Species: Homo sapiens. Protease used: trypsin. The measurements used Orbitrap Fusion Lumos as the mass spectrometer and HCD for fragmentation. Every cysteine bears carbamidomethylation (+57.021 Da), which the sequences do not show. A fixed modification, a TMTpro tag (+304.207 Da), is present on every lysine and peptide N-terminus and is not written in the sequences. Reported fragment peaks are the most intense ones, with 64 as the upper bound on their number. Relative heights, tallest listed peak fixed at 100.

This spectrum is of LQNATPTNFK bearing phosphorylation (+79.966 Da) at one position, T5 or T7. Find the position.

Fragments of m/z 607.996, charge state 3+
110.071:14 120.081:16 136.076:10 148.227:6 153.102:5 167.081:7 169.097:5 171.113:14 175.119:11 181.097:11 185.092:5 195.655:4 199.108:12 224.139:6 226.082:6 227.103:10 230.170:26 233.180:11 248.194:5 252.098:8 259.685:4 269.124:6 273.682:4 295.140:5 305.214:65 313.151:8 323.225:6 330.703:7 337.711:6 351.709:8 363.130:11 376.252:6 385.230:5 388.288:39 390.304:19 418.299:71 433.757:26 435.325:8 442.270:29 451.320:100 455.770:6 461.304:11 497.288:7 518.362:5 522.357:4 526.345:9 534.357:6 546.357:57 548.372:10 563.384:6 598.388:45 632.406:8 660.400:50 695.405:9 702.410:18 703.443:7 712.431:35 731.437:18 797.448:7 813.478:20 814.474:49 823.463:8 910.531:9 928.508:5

There is a fit between y5++ at 455.770, y4 at 813.478 and y5 at 910.531 and T5, and none between y5++ at 455.770, y4 at 813.478 and y5 at 910.531 and T7. The modification is assigned to T5: LQNAT(+79.97)PTNFK.

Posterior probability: 0.99
Fragment matches: 120.08 [imm(F)]; 171.11 [int(PT-CO)]; 181.10 [int(PT-H2O)]; 199.11 [int(PT)]; 295.14 [int(PTN-H2O)]; 305.21 [tag ion]; 313.15 [int(PTN)]; 390.30 [a1]; 418.30 [b1]; 451.32 [y1]; 455.77 [y5++]; 497.29 [y6-H3PO4++]; 518.36 [a2]; 546.36 [b2]; 598.39 [y2]; 632.41 [a3]; 660.40 [b3]; 695.41 [y3-NH3]; 703.44 [a4]; 712.43 [y3]; 731.44 [b4]; 813.48 [y4]; 814.47 [b5-H3PO4]; 910.53 [y5]